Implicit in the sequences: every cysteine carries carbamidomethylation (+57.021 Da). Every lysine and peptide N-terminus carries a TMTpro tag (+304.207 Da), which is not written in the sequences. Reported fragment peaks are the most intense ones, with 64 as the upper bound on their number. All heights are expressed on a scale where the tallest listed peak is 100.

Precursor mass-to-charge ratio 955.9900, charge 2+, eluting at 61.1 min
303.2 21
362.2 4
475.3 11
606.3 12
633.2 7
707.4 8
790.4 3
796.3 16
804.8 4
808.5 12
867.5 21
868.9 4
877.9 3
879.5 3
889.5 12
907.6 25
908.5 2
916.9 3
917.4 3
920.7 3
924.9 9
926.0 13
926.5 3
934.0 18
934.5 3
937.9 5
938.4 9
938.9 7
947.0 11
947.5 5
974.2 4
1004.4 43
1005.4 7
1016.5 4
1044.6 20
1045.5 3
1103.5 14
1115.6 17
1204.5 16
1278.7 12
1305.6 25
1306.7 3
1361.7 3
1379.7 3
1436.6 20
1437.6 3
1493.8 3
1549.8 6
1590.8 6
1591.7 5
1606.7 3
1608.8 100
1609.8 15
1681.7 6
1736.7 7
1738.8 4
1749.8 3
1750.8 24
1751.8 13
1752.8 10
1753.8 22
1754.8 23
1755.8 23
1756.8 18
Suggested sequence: GLMTTVHAYTNDQR, secure
Mods: only the fixed ones; Molecular formula: C75[13C]7H132N22[15N]2O26S; Calculated monoisotopic mass: 1909.9641 Da; Intensity explained: 67%; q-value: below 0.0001; Source protein: NAD-dependent glyceraldehyde-3-phosphate dehydrogenase (KY5_1871c, A0A291Q5A1); Protein's organism: Streptomyces formicae; Residues the ladder does not order: none
Fragment ions: {"303.2": "y2", "633.2": "y5", "796.3": "y6", "867.5": "y7", "1004.4": "y8", "1103.5": "y9", "1204.5": "y10", "1305.6": "y11", "1436.6": "y12", "1549.8": "y13", "362.2": "b1", "475.3": "b2", "606.3": "b3", "707.4": "b4", "808.5": "b5", "907.6": "b6", "1044.6": "b7", "1115.6": "b8", "1278.7": "b9", "1379.7": "b10", "1493.8": "b11", "1608.8": "b12", "1736.7": "b13", "790.4": "b5-H2O", "889.5": "b6-H2O", "1361.7": "b10-H2O", "1590.8": "b12-H2O", "879.5": "a6", "1016.5": "a7", "947.0": "parent-H2O(2+)", "908.5": "b6 13C", "1005.4": "y8 13C", "1045.5": "b7 13C", "1306.7": "y11 13C", "1437.6": "y12 13C", "1609.8": "b12 13C"}

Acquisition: Source organism: Streptomyces formicae. Sample conditions: material: whole-cell biomass; medium: SFM agar; time: 5 days growth. Enzyme: trypsin. Fragmentation was carried out by CID, with Orbitrap Eclipse as the instrument. Fragments were measured at unit resolution, so match them within 0.5 m/z.